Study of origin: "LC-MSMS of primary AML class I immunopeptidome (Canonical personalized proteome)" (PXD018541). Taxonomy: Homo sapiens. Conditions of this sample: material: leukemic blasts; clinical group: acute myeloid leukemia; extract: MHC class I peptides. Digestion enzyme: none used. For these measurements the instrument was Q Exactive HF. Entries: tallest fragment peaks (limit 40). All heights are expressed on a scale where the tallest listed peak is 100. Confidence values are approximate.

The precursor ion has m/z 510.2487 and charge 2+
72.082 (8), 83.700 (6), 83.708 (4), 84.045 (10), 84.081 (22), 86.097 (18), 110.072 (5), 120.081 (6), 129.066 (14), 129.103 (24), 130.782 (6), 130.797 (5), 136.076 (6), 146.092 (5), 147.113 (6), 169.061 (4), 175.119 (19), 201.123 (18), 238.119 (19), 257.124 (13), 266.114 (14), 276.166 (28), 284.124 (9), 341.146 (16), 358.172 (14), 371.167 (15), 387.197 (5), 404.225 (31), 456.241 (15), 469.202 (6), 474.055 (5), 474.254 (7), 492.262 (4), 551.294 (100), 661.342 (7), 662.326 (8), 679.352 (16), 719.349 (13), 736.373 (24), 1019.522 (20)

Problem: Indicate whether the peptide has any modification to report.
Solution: Yes - cyclisation to pyroglutamate on the N-terminus.

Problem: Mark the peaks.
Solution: 84.045 -> a1 | 120.081 -> imm. F | 129.066 -> int AG | 175.119 -> y1 | 257.124 -> int AGQ | 266.114 -> b3-18 | 276.166 -> y2 | 284.124 -> b3 | 341.146 -> b4 | 358.172 -> int TAGQ | 387.197 -> y3-17 | 404.225 -> y3 | 469.202 -> b5 | 551.294 -> y4 | 661.342 -> y5-18 | 662.326 -> y5-17 | 679.352 -> y5 | 719.349 -> y6-17 | 736.373 -> y6

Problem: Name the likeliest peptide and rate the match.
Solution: [Gln->pyro-Glu]-QTAGQFQTR
Confidence: secure

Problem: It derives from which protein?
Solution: Aryl hydrocarbon receptor nuclear translocator (ARNT, P27540), residues 710 to 718.

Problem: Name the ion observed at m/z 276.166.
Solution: m/z 276.166 is assigned as y2, that is, the last 2 residues (TR), charge 1+.

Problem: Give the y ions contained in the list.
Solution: y1, y2, y3, y4, y5 and y6.

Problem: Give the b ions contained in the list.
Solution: b3, b4 and b5.